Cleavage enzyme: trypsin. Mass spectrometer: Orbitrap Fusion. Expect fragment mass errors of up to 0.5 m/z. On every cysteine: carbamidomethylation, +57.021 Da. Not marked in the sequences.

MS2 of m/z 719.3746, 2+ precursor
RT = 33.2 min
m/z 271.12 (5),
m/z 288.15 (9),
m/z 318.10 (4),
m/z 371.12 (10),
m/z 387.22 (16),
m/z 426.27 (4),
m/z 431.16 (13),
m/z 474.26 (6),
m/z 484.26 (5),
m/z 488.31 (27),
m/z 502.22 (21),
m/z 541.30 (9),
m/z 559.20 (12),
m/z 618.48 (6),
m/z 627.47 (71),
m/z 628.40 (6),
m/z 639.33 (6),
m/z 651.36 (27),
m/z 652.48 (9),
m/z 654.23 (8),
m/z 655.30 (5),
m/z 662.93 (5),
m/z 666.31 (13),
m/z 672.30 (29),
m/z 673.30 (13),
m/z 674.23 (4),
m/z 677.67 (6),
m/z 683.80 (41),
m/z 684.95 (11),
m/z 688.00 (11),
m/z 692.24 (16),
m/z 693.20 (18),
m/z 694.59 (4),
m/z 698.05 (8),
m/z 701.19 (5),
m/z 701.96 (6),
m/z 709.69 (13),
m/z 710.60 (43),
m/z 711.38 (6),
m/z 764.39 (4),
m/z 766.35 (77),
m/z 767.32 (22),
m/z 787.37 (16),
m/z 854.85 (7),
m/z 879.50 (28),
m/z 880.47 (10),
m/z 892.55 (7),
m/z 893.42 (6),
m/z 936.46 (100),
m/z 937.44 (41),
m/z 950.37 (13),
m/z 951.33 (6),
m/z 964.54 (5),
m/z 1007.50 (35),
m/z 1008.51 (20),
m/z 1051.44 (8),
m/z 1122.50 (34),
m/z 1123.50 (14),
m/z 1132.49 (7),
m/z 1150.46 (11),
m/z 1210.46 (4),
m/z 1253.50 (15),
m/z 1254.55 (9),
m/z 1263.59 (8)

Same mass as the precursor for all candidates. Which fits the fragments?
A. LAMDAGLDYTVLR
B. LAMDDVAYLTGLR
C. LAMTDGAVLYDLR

Which one? A, LAMDAGLDYTVLR. Matches among the b and y ions: 21 for A, 12 for B and 7 for C.

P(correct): 0.99
Fragment ions: y2-NH3 = 271.12, y2 or a3 = 288.15, y3 = 387.22, b4 = 431.16, a5 = 474.26, b5-H2O = 484.26, y4 = 488.31, b5 = 502.22, b6-H2O = 541.30, b6 = 559.20, y11 2+ = 627.47, y5 = 651.36, y5 iso1 = 652.48, b7-H2O = 654.23, y12 2+ = 662.93, b7 = 672.30, b7 iso1 = 673.30, precursor-H2O 2+ = 710.60, y6 = 766.35, y6 iso1 = 767.32, b8 = 787.37, y7 = 879.50, y7 iso1 = 880.47, y8 = 936.46, y8 iso1 = 937.44, b9 = 950.37, b9 iso1 = 951.33, y9 = 1007.50, y9 iso1 = 1008.51, b10 = 1051.44, y10 = 1122.50, y10 iso1 = 1123.50, b11-H2O = 1132.49, b11 = 1150.46, y11 = 1253.50, y11 iso1 = 1254.55, b12 = 1263.59